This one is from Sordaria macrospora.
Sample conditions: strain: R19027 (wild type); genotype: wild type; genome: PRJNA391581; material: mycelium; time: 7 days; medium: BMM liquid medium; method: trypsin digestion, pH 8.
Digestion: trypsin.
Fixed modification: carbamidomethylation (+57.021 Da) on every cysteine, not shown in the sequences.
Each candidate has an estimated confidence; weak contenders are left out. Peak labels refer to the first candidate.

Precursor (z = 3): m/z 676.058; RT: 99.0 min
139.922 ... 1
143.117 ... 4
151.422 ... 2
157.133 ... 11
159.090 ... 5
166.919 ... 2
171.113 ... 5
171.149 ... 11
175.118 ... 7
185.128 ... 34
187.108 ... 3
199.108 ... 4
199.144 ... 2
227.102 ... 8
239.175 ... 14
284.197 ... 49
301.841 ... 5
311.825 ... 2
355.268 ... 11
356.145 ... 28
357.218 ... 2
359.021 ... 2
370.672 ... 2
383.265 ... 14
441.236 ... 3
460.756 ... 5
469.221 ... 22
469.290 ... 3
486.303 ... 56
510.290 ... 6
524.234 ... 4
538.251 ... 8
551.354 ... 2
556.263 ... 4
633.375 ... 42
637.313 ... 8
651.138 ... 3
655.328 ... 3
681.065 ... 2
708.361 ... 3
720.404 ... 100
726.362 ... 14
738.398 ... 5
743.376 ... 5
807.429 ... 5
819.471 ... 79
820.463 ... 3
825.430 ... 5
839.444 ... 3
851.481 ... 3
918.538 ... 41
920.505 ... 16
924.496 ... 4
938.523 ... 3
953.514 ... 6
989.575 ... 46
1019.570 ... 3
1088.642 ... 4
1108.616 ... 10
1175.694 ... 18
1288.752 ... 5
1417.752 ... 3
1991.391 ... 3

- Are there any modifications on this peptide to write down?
  Negative.

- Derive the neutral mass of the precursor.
  Taking the proton mass 1.00728 off the m/z and then multiplying by 3 gives 2025.152 Da.

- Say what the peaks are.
    175.118 y1
  486.303 y4
  633.375 y5
  720.404 y6
  819.471 y7
  918.538 y8
  989.575 y9
  1088.642 y10
  1175.694 y11
  1288.752 y12
  185.128 b2
  284.197 b3
  383.265 b4
  738.398 b7
  851.481 b8
  938.523 b9
  1108.616 b11
  920.505 b9-H2O
  1019.570 b10-H2O
  157.133 a2
  355.268 a4
  143.117 int(AV-CO)
  171.113 int(AV)
  171.149 int(VV-CO)
  187.108 int(SV)
  199.108 int(PT)
  199.144 int(VV)
  227.102 int(PE)
  356.145 int(PEE)
  556.263 int(PEELS)
  655.328 int(PEELSV)

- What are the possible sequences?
  LAVVPEELSVAVVSFPTIR, 99%

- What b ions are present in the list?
  b2, b3, b4, b7, b8, b9 and b11.

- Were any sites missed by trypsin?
  Zero missed sites.

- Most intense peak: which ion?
  That's y6 at m/z 720.404, in other words the last 6 residues (SFPTIR), charge 1+.